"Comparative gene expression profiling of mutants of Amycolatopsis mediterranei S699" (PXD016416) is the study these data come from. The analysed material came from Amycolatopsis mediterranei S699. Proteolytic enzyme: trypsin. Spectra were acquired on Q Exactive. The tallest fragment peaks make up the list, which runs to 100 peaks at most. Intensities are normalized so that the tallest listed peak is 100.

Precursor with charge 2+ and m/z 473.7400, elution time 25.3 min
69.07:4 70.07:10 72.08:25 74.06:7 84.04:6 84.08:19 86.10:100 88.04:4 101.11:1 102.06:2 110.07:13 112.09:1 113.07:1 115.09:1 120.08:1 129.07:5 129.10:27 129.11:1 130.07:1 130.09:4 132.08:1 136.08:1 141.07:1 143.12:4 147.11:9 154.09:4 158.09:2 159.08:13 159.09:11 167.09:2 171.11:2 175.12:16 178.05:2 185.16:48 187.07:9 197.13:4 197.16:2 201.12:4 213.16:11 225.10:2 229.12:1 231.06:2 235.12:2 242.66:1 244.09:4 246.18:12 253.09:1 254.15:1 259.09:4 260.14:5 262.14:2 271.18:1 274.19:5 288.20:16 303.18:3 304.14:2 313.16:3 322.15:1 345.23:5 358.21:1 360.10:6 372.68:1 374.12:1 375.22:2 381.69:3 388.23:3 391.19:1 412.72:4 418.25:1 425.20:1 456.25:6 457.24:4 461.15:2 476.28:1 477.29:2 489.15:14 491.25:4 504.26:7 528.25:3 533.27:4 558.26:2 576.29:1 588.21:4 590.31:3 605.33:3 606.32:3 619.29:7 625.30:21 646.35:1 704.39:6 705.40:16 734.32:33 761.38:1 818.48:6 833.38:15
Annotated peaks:
147.11  y1 +K
246.18  y2 +V
375.22  y3 +E
504.26  y4 +E
619.29  y5 +D
734.32  y6 +D
833.38  y7 +V
213.16  b2 +IV
129.10  y1-18
130.09  y1-17
425.20  b4-18
185.16  a2
201.12  int(EV-28)
229.12  int(EV)
231.06  int(DD)
259.09  int(EE)
360.10  int(DDE)
489.15  int(DDEE)
72.08  Imm-V
84.04  Imm-E-18
84.08  Imm-K-17
86.10  Imm-L/I
88.04  Imm-D
101.11  Imm-K
102.06  Imm-E
Peptide: IVDDEEVK
Confidence: secure
Bonds covered: 7 of 7
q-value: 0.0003
Protein: Glutamate synthase (NADPH/NADH) large chain (RAM_11740, A0A9R0NUF9)
Residues: 423-430
Observed mass: 945.465 Da